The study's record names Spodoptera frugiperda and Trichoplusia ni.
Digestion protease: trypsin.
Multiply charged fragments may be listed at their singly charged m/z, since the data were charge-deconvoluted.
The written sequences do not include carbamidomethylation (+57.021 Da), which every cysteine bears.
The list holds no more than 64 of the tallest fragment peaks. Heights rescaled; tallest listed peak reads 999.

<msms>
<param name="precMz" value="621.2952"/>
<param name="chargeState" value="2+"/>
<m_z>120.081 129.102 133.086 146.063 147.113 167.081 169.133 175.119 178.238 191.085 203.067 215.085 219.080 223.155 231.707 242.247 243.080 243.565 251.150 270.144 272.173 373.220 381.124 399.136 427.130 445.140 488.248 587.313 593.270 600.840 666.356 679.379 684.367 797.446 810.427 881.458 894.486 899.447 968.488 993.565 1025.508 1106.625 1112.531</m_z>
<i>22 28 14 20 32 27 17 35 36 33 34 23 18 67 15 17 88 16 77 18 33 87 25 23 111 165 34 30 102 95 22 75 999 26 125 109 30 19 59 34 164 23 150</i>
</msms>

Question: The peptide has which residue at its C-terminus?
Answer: R = arginine.

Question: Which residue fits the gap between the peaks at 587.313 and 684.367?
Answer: They sit 97.054 apart, and that matches proline (P) (residue mass 97.053).

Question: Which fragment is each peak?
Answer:
175.119: y1+
272.173: y2+
373.220: y3+
488.248: y4+
587.313: y5+
684.367: y6+
797.446: y7+
243.080: b2+
445.140: b4+
666.356: y6-H2O+
1112.531: y10-H2O+
427.130: b4-H2O+
215.085: a2+
191.085: internal-MS-CO
203.067: internal-SD
219.080: internal-MS

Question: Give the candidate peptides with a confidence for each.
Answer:
1. [-17.0265]-QMSDLPVDTPR [confident]